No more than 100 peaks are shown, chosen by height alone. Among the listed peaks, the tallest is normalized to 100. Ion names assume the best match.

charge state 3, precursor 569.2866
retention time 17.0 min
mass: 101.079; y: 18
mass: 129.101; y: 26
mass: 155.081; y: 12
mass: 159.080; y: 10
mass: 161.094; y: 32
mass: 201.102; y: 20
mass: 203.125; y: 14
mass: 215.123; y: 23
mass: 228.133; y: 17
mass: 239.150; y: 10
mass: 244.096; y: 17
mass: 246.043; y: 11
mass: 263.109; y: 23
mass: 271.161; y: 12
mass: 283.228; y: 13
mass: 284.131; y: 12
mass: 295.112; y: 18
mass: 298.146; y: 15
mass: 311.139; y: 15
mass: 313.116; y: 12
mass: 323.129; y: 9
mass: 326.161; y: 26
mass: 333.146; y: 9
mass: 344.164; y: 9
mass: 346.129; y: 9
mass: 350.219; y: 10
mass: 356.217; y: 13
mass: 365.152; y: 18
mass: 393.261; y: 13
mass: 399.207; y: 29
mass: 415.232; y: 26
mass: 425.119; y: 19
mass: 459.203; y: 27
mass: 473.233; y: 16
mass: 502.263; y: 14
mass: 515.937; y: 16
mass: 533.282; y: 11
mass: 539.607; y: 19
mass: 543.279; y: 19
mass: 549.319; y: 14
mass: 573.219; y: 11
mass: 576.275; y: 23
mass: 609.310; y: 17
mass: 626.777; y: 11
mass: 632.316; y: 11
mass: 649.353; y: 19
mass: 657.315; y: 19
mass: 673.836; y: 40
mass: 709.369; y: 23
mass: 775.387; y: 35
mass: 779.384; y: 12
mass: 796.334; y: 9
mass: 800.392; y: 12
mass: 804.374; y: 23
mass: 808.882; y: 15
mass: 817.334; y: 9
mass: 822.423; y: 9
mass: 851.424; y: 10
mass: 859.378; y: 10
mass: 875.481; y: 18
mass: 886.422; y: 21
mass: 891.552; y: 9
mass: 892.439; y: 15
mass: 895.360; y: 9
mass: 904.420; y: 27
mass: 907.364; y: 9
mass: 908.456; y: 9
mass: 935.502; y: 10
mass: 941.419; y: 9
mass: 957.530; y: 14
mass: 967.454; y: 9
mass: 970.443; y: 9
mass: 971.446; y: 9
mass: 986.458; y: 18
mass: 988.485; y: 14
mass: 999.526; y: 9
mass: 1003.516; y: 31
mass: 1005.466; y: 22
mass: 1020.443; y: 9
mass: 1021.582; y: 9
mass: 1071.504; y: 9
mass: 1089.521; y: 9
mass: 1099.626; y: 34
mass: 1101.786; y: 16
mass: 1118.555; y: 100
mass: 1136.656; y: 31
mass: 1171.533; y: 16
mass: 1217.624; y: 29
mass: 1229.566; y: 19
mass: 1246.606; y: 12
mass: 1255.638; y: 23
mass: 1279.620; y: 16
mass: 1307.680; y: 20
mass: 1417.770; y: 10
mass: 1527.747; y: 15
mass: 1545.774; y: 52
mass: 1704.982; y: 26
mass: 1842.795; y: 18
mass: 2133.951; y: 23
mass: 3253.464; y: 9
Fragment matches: y2 +AA = 161.094, b4 = 415.232, b5 +Q = 543.279, b8 +KGF = 875.481, b9 +Q = 1003.516, b9(2+) = 502.263, b10 +D = 1118.555, b11 +V = 1217.624, b11(2+) = 609.310, b12(2+) +E = 673.836, b13(2+) +A = 709.369, b14 +Q = 1545.774, b15(2+) +A = 808.882, b3-18 = 326.161, b9-17 = 986.458, b14-18 = 1527.747, b15-17(2+) = 800.392
Peptide: LTEAQKGFQDVEAQAA, very strong, 99%
Mods: none | Elemental formula: C73H116N20O27 | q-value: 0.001 | Organism: Homo sapiens | Precursor neutral mass: 1704.838 Da

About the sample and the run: Taxonomy: Homo sapiens. Recorded for this sample: run type: fraction series; strain: IHW09063; material: HLA-homozygous B lymphoblastoid cells; medium: RPMI with 15% fetal bovine serum and sodium pyruvate; extract: HLA-DQ-bound peptides (SPVL3 antibody affinity eluate); fraction: RP-HPLC fraction 19. No digest: the peptides were measured without adding a protease. Mass spectrometer: TripleTOF 5600.